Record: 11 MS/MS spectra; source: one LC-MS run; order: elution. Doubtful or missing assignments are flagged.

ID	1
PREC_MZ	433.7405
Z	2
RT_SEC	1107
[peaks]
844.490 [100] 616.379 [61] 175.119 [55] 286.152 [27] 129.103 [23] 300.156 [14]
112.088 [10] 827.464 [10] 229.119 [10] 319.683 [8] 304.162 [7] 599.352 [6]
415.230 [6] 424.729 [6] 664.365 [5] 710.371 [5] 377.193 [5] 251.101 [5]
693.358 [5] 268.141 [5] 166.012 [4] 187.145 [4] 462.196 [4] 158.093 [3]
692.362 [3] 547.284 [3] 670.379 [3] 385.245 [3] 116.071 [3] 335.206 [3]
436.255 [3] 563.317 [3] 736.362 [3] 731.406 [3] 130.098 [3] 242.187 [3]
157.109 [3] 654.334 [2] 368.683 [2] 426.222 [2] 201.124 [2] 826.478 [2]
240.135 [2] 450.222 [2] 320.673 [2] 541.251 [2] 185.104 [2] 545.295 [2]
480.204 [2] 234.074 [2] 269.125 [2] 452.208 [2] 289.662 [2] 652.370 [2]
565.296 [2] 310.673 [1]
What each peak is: imm R-NH3 at 112.088, y1-H2O at 157.109, y1-NH3 at 158.093, y1 at 175.119, int LK at 242.187, b2 at 251.101, y2-H2O at 286.152, y2 at 304.162, y6-NH3++ at 368.683, y6++ at 377.193, y3-NH3 at 415.230, b5 at 563.317, y5-NH3 at 599.352, y5 at 616.379, a6 at 664.365, b6 at 692.362, y6-NH3 at 736.362
Candidate sequences: {"LDALKER, carrying a sodium ion in place of a proton (+21.982 Da) at an undetermined site": "90%"}
Taxon: Equus caballus

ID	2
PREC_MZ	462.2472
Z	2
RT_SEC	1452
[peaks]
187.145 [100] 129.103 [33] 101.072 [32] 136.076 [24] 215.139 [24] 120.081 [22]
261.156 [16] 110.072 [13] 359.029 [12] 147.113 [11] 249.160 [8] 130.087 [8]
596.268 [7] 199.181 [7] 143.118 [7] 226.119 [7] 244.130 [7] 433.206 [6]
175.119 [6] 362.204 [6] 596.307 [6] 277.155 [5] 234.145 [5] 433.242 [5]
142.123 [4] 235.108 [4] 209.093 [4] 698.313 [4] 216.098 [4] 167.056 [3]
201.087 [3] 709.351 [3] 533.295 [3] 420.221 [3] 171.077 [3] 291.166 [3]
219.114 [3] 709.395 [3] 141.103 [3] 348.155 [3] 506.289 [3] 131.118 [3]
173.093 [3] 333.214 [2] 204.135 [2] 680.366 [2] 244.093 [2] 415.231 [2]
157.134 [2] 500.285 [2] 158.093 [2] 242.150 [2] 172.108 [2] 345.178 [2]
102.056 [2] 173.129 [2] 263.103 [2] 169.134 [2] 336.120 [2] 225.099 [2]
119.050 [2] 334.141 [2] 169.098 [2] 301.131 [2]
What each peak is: y1-H2O at 129.103, y1-NH3 at 130.087, imm Y at 136.076, y1 at 147.113, a2 at 187.145, b2 at 215.139, y2-NH3 at 244.130, int IY-CO at 249.160, y2 at 261.156, int IY at 277.155, int YGD at 336.120, y4 at 433.206, y5 at 596.268, y6 at 709.351
Candidate sequences: {"TLIYGDNK": "80%"}

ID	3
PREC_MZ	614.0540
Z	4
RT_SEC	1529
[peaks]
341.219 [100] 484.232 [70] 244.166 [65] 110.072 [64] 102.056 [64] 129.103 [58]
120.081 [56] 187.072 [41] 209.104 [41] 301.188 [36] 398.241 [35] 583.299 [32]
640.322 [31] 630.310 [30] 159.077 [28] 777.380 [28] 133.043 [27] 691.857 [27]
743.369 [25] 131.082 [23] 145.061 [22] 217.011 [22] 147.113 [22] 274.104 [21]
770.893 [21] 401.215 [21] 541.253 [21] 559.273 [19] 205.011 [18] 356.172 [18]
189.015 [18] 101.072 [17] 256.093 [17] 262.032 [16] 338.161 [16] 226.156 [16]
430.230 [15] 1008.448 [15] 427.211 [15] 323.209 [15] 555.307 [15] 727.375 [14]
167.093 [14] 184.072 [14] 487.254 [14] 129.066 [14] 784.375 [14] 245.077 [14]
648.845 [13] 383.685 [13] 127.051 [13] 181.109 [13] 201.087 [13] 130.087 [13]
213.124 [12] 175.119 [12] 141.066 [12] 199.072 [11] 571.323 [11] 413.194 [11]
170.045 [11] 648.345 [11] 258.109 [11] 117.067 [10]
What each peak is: int AG-CO at 101.072, imm E at 102.056, imm H at 110.072, int GS-CO at 117.067, imm F at 120.081, int GS-H2O at 127.051, int AG at 129.066, y1-H2O at 129.103, y1-NH3 at 130.087, int SA-CO at 131.082, int SA-H2O at 141.066, int GS at 145.061, y1 at 147.113, int SA at 159.077, a2 at 181.109, int GE at 187.072, int EA at 201.087, b2 at 209.104, y2-H2O at 226.156, y2 at 244.166, int SGE-H2O at 256.093, int GEA at 258.109, int SGE at 274.104, y3-H2O at 323.209, b3-H2O at 338.161, y3 at 341.219, b3 at 356.172, b9-H2O++ at 383.685, int AFH(+57.02) at 413.194, b4 at 427.211, b5 at 484.232, y9++ at 555.307, b6 at 583.299, b7 at 640.322, y11++ at 648.345, y11++ M+1 at 648.845, y12++ at 691.857, y13++ at 727.375, y14++ at 770.893, b9 at 784.375
Candidate sequences: {"HAFAGVGSGESASGEAFH(+57.02)VEKPPK": "45%", "HAFAGVGSGESASGEAFHVEK(+57.02)PPK": "15%", "HAFAGVGSGESASGEAFHVE(+57.02)KPPK": "10%"}
The fragments leave the site open.

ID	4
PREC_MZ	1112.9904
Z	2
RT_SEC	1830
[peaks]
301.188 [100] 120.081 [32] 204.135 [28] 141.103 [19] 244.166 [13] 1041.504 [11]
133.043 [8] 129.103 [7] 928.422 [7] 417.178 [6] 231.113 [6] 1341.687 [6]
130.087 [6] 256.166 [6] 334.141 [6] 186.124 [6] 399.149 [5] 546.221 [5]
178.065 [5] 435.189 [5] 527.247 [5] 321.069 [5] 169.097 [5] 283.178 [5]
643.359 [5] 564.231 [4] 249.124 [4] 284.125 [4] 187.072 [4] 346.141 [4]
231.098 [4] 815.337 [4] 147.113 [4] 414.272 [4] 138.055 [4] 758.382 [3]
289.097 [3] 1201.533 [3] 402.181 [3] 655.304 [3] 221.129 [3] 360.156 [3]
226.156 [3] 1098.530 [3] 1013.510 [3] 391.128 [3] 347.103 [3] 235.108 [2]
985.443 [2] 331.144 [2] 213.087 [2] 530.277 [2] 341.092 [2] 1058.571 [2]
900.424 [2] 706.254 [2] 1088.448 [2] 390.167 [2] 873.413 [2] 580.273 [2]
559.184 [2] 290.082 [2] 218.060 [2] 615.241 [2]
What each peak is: imm F at 120.081, imm C(cam) at 133.043, int PA-CO at 141.103, int PA at 169.097, y1-H2O at 186.124, b2 at 187.072, y1 at 204.135, int TE-H2O at 213.087, int GC(+57.02) at 218.060, int FT-CO at 221.129, int TE at 231.098, int FT-H2O at 231.113, int FT at 249.124, y2-H2O at 283.178, int PAD at 284.125, int AGC(+57.02) at 289.097, int EC(+57.02) at 290.082, y2 at 301.188, int C(+57.02)C(+57.02) at 321.069, int GC(+57.02)L at 331.144, b3 at 334.141, int TEC(+57.02) at 391.128, int PADD at 399.149, int AGC(+57.02)L at 402.181, y3 at 414.272, b4-H2O at 417.178, b4 at 435.189, int PADDK at 527.247, b5-H2O at 546.221, b5 at 564.231, b6-H2O at 706.254, y9 at 1058.571, y12 at 1341.687
Candidate sequences: {"ADFTEC(+57.02)C(+57.02)PADDKAGC(+57.02)LIPK(+57.02)": "35%"}

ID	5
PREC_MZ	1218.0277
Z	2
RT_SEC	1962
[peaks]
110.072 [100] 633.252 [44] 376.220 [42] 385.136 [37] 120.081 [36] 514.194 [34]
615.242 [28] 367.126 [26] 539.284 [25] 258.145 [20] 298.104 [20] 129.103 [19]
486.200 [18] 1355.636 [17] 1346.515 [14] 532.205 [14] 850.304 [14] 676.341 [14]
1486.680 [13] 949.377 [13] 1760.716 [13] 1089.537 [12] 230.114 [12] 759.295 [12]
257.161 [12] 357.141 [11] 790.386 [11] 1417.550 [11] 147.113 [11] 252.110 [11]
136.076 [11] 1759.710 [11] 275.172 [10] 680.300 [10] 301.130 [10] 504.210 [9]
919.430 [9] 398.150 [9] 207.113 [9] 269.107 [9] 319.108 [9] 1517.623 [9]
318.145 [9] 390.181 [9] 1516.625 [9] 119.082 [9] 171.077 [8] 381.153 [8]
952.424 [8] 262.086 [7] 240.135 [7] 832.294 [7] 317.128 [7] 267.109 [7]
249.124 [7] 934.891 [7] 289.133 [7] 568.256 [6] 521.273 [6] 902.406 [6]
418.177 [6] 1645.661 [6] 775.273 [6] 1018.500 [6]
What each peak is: y1-H2O at 129.103, imm Y at 136.076, y1 at 147.113, b5-H2O at 486.200, b5 at 504.210, y10++ at 633.252
Candidate sequences: {"EGMVSIM(+15.99)SYRN(+0.98)ADYSYSMWK": "50%", "EGMVSIM(+15.99)SYRNADYSYSMWK via the M+1 peak": "5%"}
A deamidated peptide is hard to tell from a heavier isotope of the unmodified one.

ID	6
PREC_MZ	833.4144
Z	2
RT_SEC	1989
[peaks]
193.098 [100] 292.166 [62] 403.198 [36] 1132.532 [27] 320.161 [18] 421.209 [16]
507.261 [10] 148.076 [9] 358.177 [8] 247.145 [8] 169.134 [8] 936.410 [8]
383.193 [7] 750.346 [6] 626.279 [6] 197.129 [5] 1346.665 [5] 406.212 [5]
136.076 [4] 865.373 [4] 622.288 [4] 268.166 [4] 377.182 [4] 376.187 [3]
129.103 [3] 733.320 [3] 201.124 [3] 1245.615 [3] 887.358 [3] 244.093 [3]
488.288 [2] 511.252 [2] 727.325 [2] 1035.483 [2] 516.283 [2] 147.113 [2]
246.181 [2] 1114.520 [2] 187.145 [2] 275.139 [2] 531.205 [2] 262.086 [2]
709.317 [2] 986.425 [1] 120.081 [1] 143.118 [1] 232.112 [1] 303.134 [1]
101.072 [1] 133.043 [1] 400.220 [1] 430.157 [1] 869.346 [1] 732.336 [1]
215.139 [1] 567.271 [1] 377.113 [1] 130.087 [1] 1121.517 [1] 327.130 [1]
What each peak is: imm Q at 101.072, y1-H2O at 129.103, y1-NH3 at 130.087, imm C(cam) at 133.043, imm Y at 136.076, y1 at 147.113, int PV-CO at 169.134, int TL-CO at 187.145, a1 at 193.098, int PV at 197.129, int VT at 201.124, int TL at 215.139, int DQ at 244.093, y2 at 246.181, int TC(+57.02) at 262.086, int PVA at 268.166, a2 at 292.166, b2 at 320.161, int DTC(+57.02) at 377.113, int PVAD at 383.193, b3-H2O at 403.198, y3 at 406.212, b3 at 421.209, int ADQD at 430.157, y4 at 507.261, int PVADQ at 511.252, b4-H2O at 516.283, y5 at 622.288, int PVADQD at 626.279, y6-H2O at 732.336, y6-NH3 at 733.320, y6 at 750.346, y7 at 865.373, y8 at 936.410, y9 at 1035.483, y10-H2O at 1114.520, y10 at 1132.532, y11 at 1245.615, y12 at 1346.665
Candidate sequences: {"(+57.02)-YVTLPVADQDTC(+57.02)VK": "70%"}

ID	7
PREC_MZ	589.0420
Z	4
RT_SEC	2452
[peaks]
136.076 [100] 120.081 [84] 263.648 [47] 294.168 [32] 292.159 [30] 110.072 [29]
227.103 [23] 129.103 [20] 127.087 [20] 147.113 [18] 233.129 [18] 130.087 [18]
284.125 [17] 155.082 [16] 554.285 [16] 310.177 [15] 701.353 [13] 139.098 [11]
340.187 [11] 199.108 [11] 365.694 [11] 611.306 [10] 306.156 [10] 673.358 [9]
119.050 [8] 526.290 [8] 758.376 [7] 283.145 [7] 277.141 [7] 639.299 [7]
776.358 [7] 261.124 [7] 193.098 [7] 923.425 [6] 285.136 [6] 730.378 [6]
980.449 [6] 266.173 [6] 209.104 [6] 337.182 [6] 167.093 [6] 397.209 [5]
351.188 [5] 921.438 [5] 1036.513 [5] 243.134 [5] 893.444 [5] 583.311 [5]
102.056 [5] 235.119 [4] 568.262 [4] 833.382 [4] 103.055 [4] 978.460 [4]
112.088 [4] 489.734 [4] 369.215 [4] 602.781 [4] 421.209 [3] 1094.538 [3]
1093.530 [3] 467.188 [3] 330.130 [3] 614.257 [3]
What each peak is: imm E at 102.056, imm H at 110.072, imm R-NH3 at 112.088, imm F at 120.081, int GP-CO at 127.087, y1-H2O at 129.103, y1-NH3 at 130.087, imm Y at 136.076, y1 at 147.113, int GP at 155.082, b2-H2O++ at 167.093, int PE-CO at 199.108, int HA at 209.104, int PE at 227.103, int PY-CO at 233.129, int EL at 243.134, int PY at 261.124, int GPE at 284.125, int FH at 285.136, b4++ at 306.156, y2 at 310.177, int AEE at 330.130, int PEL at 340.187, b2 at 351.188, int GPEL at 397.209, y3-H2O at 421.209, int HAEE at 467.188, b7++ at 489.734, y4 at 568.262, a4 at 583.311, b9++ at 602.781, b4 at 611.306, y5 at 639.299, a5 at 730.378, b5 at 758.376, y6 at 776.358, b14++ at 893.444, b6 at 921.438, y7 at 923.425, b7 at 978.460, y8 at 1036.513
Candidate sequences: {"RH(+57.02)PYFYGPELLFHAEEYK": "25%", "(+57.02)-RHPYFYGPELLFHAEEYK": "15%"}
The fragments leave the site open.

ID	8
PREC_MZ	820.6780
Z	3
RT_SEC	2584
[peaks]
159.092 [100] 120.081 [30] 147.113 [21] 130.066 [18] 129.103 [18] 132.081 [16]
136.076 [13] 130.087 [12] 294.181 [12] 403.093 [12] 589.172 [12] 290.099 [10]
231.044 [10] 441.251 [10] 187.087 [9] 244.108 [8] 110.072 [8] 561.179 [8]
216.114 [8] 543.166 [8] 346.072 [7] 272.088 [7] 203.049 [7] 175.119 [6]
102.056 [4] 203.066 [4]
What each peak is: imm E at 102.056, imm H at 110.072, imm F at 120.081, y1-H2O at 129.103, y1-NH3 at 130.087, y1 at 147.113, imm W at 159.092, a2 at 203.049, int SD at 203.066, int GW-CO at 216.114, b2 at 231.044, int GW at 244.108, int SSD-H2O at 272.088, int SSD at 290.099, y2 at 294.181, b3 at 346.072, b4 at 403.093, y3 at 441.251, a5 at 561.179, b5 at 589.172
Candidate sequences: {"C(+39.99)SDGWSSDATTLDEHGAM(+15.99)VFFK": "35%", "C(+39.99)SDGW(+15.99)SSDATTLDEHGAMVFFK": "5%"}
The fragments leave the site open.

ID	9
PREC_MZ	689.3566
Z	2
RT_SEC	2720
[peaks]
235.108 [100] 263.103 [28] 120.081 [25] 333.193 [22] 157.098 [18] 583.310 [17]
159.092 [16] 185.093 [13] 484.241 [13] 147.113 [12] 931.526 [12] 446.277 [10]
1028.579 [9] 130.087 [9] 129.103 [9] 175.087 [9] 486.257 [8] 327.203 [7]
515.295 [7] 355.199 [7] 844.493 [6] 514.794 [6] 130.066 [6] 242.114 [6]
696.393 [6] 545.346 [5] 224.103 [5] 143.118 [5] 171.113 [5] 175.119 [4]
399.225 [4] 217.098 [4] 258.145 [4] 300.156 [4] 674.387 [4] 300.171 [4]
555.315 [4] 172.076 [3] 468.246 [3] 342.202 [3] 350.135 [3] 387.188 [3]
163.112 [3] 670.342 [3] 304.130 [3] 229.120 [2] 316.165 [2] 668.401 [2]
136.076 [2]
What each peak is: imm F at 120.081, y1-H2O at 129.103, y1-NH3 at 130.087, int GL-CO at 143.118, y1 at 147.113, int SP-CO at 157.098, imm W at 159.092, int GL at 171.113, int SP at 185.093, int PSG-H2O at 224.103, int EV at 229.120, a2 at 235.108, int PSG at 242.114, int SGL at 258.145, b2 at 263.103, int GLE at 300.156, int IW at 300.171, y2-NH3 at 316.165, y2 at 333.193, int LEV at 342.202, b3 at 350.135, int PSGL at 355.199, int SGLE at 387.188, int GLEV at 399.225, y3 at 446.277, int PSGLE at 484.241, y9++ at 514.794, y9++ M+1 at 515.295, y4 at 545.346, int PSGLEV at 583.310, y5 at 674.387, y7 at 844.493, y8 at 931.526, y9 at 1028.579
Candidate sequences: {"DFSPSGLEVIWK": "99%"}
Modified residues: none
Calculated monoisotopic mass: 1376.6976 Da
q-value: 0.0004
Specificity: one end was not made by the enzyme

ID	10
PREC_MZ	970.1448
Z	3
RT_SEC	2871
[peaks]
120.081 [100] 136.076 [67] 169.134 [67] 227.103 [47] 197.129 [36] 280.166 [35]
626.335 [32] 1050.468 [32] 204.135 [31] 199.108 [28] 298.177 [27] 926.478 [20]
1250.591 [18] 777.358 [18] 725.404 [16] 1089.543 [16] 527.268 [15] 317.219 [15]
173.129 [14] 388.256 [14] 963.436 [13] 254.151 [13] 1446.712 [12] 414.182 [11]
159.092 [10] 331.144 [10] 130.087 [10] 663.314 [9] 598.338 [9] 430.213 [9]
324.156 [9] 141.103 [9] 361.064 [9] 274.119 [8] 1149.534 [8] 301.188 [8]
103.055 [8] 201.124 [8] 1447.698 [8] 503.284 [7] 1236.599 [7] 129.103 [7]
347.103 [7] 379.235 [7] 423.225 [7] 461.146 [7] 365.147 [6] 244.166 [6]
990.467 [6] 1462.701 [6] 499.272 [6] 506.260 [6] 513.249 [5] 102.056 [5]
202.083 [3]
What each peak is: no assignments
Candidate sequences: unknown

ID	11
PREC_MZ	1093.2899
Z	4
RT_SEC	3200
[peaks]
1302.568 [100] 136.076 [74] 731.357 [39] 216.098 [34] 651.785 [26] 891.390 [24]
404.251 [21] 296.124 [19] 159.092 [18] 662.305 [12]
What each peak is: imm Y at 136.076, y3 at 404.251, b11++ at 651.785, b11 at 1302.568
Candidate sequences: {"AM(+15.99)EVDERPTEQYSDIGGLDKQIQELVEAIVLPMN(+0.98)HKEK": "30%", "VTWGKSGVVTNYPPSEAEGLYTVISQLSLSADQC(+57.02)PDDASVK via the M+1 peak": "15%", "AM(+15.99)EVDERPTEQYSDIGGLDKQIQELVEAIVLPMNHKEK via the M+1 peak": "10%", "AM(+15.99)EVDERPTEQYSDIGGLDKQ(+0.98)IQELVEAIVLPMNHKEK": "5%"}

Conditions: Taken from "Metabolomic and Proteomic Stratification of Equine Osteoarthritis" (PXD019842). Biological source: Equus caballus. Enzyme: trypsin. The spectra were recorded on Q Exactive.